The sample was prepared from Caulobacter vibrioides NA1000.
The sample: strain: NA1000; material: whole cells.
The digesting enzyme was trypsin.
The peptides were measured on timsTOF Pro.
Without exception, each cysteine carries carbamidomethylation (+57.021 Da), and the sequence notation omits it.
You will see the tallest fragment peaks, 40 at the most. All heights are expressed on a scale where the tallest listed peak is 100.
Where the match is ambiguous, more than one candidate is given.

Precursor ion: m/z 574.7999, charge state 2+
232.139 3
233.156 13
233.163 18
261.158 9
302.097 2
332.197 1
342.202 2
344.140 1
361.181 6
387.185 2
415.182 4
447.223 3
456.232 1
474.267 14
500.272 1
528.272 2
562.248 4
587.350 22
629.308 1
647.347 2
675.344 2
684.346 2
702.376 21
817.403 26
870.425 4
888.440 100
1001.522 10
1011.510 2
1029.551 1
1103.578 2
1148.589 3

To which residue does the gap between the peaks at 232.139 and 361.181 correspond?
gap=129.042; residue=glutamate (E); residue mass=129.043

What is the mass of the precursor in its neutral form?
Evaluating 2 × (m/z − 1.00728) gives 1147.585 Da.

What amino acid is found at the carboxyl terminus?
The residue is arginine (R).

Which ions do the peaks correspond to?
232.139	y2
361.181	y3
474.267	y4
587.350	y5
702.376	y6
817.403	y7
888.440	y8
1001.522	y9
261.158	b2
332.197	b3
447.223	b4
562.248	b5
870.425	y8-H2O
233.163	a2
1148.589	precursor
302.097	internal ADD
342.202	internal DLL
415.182	internal LADD

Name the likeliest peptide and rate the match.
FLADDLLEGR - secure

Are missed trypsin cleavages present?
None present.